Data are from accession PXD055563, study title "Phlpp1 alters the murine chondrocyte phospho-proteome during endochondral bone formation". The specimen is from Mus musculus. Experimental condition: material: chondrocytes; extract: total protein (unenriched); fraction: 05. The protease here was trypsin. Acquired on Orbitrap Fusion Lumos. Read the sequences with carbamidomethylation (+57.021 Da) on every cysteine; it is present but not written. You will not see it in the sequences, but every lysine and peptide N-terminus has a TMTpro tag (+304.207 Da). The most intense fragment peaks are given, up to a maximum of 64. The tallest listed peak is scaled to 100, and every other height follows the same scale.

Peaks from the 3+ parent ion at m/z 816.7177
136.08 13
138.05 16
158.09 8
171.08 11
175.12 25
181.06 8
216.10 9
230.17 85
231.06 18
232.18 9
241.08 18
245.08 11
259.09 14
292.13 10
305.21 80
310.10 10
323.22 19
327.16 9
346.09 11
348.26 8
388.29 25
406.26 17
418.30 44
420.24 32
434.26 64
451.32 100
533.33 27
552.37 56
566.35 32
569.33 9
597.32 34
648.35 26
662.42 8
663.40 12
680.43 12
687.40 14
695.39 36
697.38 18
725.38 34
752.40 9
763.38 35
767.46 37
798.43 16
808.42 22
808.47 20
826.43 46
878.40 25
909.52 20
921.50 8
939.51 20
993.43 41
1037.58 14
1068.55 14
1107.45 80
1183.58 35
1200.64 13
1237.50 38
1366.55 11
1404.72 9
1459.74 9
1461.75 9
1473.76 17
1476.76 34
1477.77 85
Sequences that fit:
  LDDDDDDEEESVSQTK (0.99)
Modified residues: only the fixed ones | Formula: C87[13C]14H160N20[15N]4O45 | Share of listed intensity explained: 36% | Bonds covered: 12 of 15 | Order taken from the database: D7-E8, E10-V12
Ions assigned:
451.32: y1
305.21: tag ion
552.37: y2
418.30: b1
993.43: b6
1237.50: b8
767.46: y4
763.38: b4
597.32: y8-H2O++
533.33: b2
648.35: b3
878.40: b5
663.40: y3-NH3
680.43: y3
346.09: internal DDD
1366.55: b9
662.42: y3-H2O